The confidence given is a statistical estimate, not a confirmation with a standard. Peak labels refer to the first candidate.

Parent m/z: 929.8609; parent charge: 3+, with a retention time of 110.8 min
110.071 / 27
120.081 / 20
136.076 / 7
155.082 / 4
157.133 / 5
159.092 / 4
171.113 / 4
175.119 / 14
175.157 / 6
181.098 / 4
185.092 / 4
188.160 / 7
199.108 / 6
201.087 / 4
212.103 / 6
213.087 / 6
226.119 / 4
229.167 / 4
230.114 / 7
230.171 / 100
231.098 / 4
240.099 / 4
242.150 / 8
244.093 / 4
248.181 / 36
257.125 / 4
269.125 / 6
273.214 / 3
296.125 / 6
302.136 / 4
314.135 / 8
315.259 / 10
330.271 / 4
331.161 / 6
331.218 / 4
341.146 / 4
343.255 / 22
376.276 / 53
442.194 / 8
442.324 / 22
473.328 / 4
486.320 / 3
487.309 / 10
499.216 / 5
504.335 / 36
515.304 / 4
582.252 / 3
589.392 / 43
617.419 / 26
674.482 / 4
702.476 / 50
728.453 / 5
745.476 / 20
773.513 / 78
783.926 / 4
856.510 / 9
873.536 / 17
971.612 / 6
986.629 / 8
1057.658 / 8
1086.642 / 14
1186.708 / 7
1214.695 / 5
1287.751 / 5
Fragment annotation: 376.276 = y(1) +K[TMT6plex] | 504.335 = y(2) +Q | 617.419 = y(3) +L | 745.476 = y(4) +Q | 873.536 = y(5) +Q | 986.629 = y(6) +L | 1057.658 = y(7) +A | 1186.708 = y(8) +E | 1287.751 = y(9) +T | 343.255 = b(1) +[TMT6plex]-I | 442.324 = b(2) +V | 589.392 = b(3) +F | 702.476 = b(4) +I | 773.513 = b(5) +A | 971.612 = b(7) +PT | 1086.642 = b(8) +D | 1214.695 = b(9) +Q | 487.309 = y(2)-NH3 | 728.453 = y(4)-NH3 | 856.510 = y(5)-NH3 | 315.259 = a(1) | 674.482 = a(4) | 171.113 = int PT-CO | 181.098 = int PT-H2O | 199.108 = int PT | 201.087 = int EA | 212.103 = int TQ-H2O | 213.087 = int TE-H2O | 230.114 = int TQ | 231.098 = int TE | 242.150 = int LQ | 244.093 = int DQ | 257.125 = int QQ | 296.125 = int PTD-H2O | 302.136 = int TEA | 314.135 = int PTD | 331.161 = int TQT | 442.194 = int PTDQ | 499.216 = int PTDQG | 120.081 = immonium F | 230.171 = whole tag
Call: [TMT6plex]-IVFIAPTDQGTQTEALQQLQK[TMT6plex] (confidence 99%)
Modified residues: a TMT 6/10/11-plex tag on the N-terminus and a TMT 6/10/11-plex tag on K21
Elemental formula: C119[13C]8H209N29[15N]2O38
Precursor error: +0.9 ppm
Bond coverage: 17 of 20
Protein's organism: Homo sapiens
Termini: one end was not made by the enzyme
Order taken from the database: P6-T7, G10-Q12

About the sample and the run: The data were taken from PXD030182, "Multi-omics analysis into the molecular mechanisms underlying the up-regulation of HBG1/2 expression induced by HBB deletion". In terms of species, the sample is from Homo sapiens. Peptides were generated by digestion with trypsin. Acquisition: HCD on LTQ Orbitrap.